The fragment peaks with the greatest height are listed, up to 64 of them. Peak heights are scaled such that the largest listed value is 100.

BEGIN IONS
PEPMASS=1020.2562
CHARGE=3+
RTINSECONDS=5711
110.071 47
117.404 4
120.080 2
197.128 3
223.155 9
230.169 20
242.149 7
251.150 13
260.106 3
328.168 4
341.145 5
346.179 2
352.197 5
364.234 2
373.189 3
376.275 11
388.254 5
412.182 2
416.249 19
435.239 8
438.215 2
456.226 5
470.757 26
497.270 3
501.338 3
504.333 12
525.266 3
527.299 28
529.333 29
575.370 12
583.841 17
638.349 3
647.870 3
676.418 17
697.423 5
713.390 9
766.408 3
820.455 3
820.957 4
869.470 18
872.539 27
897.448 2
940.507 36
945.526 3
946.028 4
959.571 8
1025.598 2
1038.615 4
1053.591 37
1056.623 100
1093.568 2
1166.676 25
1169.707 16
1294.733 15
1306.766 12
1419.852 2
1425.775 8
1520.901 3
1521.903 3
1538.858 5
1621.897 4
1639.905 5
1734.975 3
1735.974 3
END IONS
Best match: [+229.1629]-WLPAGDALLQMITIHLPSPVTAQK[+229.1629] 99%
Modifications: a TMT 6/10/11-plex tag on the N-terminus and a TMT 6/10/11-plex tag on K24; Elemental formula: C136[13C]8H234N32[15N]2O36S; Monoisotopic mass: 3057.7455 Da; Backbone bonds with an ion: 20 of 23; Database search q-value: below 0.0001; Protein: Elongation factor 2 (Eef2, P58252); Species: Mus musculus; Stretches of unproven order: P3-A4, G5-D6, P19-V20
Explained peaks: y(1) (376.275), y(2) (504.333), y(3) (575.370), y(4) (676.418), y(6) (872.539), y(7) (959.571), y(8) (1056.623), y(9) (1169.707), y(10) (1306.766), y(11) (1419.852), y(12) (1520.901), b(1) (416.249), b(2) (529.333), b(4) (697.423), b(6) (869.470), b(7) (940.507), b(8) (1053.591), b(9) (1166.676), b(10) (1294.733), b(11) (1425.775), b(12) (1538.858), b(13) (1639.905), b(15)^2 (945.526), y(8)-H2O (1038.615), b(13)-H2O (1621.897), b(14)-H2O (1734.975), b(14)-NH3 (1735.974), a(2) (501.338), a(8) (1025.598), int. PV (197.128), int. IH-CO (223.155), int. LQ (242.149), int. IH (251.150), int. QM (260.106), int. MIT-H2O (328.168), int. PAGD (341.145), int. MIT (346.179), int. TIH (352.197), int. IHL (364.234), int. LQM (373.189), int. PAGDA (412.182), int. PVTAQ (497.270), int. PAGDAL (525.266), H immonium (110.071), intact tag (230.169), b(15)^2+i (946.028), y(12)+i (1521.903)

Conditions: Derived from Mus musculus. The sample: strain: C57BL/6N; sex: male and female mixed in TMT set. The protease here was trypsin. Instrument = Orbitrap Exploris 240; fragmentation = HCD.